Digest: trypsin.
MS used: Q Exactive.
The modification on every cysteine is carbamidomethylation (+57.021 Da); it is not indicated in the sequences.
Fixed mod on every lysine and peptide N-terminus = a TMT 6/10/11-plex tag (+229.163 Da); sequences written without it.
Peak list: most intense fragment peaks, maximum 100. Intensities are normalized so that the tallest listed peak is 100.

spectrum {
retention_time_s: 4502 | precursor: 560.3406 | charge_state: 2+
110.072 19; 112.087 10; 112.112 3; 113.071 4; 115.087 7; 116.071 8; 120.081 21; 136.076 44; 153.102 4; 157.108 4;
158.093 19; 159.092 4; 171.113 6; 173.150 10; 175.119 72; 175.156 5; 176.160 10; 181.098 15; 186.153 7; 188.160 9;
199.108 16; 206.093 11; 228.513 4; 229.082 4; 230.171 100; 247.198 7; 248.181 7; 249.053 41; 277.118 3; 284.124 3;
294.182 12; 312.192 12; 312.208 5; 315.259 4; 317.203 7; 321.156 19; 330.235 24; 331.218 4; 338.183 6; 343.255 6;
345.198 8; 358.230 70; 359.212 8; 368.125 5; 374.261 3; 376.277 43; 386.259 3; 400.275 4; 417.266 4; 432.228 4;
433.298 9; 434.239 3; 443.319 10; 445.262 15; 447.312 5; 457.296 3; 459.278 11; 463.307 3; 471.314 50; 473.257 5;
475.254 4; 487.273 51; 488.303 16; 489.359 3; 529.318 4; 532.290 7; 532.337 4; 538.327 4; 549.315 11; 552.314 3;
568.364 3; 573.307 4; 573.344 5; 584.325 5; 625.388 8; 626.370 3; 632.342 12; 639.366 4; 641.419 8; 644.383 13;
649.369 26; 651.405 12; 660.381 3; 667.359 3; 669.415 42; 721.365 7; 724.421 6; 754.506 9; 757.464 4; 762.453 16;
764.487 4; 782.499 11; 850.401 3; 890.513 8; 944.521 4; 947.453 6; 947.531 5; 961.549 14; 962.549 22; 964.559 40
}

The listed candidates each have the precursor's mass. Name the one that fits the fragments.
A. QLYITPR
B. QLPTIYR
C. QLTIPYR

Best fit: B

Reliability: 99%
Matched peaks: 230.171 = cleaved tag, 175.119 = y1, 358.230 = b1, 471.314 = b2, 136.076 = immonium Y, 669.415 = b4, 649.369 = y5, 330.235 = a1, 321.156 = y2-NH3, 158.093 = y1-NH3, 762.453 = y6, 651.405 = b4-H2O, 312.192 = int(LPT), 632.342 = y5-NH3, 294.182 = int(LPT-H2O), 782.499 = b5, 112.087 = immonium R-NH3, 443.319 = a2, 754.506 = a5, 641.419 = a4, 338.183 = y2, 764.487 = b5-H2O, 475.254 = int(PTIY), 157.108 = y1-H2O, 568.364 = b3, 434.239 = y3-NH3, 552.314 = y4